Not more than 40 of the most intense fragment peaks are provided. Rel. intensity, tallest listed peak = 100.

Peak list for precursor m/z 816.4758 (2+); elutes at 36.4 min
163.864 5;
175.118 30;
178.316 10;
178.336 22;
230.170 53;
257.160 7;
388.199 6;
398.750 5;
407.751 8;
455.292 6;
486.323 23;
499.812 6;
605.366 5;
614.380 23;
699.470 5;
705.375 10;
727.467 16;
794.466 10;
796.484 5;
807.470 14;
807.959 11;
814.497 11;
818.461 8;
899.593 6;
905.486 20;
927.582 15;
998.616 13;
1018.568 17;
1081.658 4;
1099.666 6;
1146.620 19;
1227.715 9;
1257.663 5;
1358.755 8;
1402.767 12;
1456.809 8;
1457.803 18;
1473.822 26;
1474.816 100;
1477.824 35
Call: K[TMT6plex]QQISLATQMVR, very likely, 95%
Chemical formula: C67[13C]4H127N20[15N]O20S; Calculated monoisotopic mass: 1630.9392 Da; Error: -1.3 ppm; Bond coverage: 10 of 11; Source protein: T-complex protein 1 subunit epsilon (CCT5, P48643); Species: Homo sapiens; Measured neutral mass: 1630.937 Da
Fragment ions:
163.864 5 "unknown";
175.118 30 "y1";
178.316 10 "unknown";
178.336 22 "unknown";
230.170 53 "intact tag";
257.160 7 "y2-NH3";
388.199 6 "y3-NH3";
398.750 5 "unknown";
407.751 8 "unknown";
455.292 6 "b6-H2O^2";
486.323 23 "b2";
499.812 6 "b7^2";
605.366 5 "b9-H2O^2";
614.380 23 "b3";
699.470 5 "a4";
705.375 10 "y6";
727.467 16 "b4";
794.466 10 "unknown";
796.484 5 "b5-H2O";
807.470 14 "parent-H2O^2";
807.959 11 "parent-NH3^2";
814.497 11 "b5";
818.461 8 "y7";
899.593 6 "unknown";
905.486 20 "y8";
927.582 15 "b6";
998.616 13 "b7";
1018.568 17 "y9";
1081.658 4 "b8-H2O";
1099.666 6 "b8";
1146.620 19 "y10";
1227.715 9 "b9";
1257.663 5 "y11-NH3";
1358.755 8 "b10";
1402.767 12 "unknown";
1456.809 8 "unknown";
1457.803 18 "unknown";
1473.822 26 "unknown";
1474.816 100 "unknown";
1477.824 35 "unknown"

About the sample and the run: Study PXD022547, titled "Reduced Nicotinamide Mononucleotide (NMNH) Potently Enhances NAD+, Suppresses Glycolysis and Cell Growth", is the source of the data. The sample was sourced from Homo sapiens. Conditions of this sample: material: cultured cells. Digestion protease: trypsin. Mass spectrometer Orbitrap Fusion Lumos, fragmentation HCD.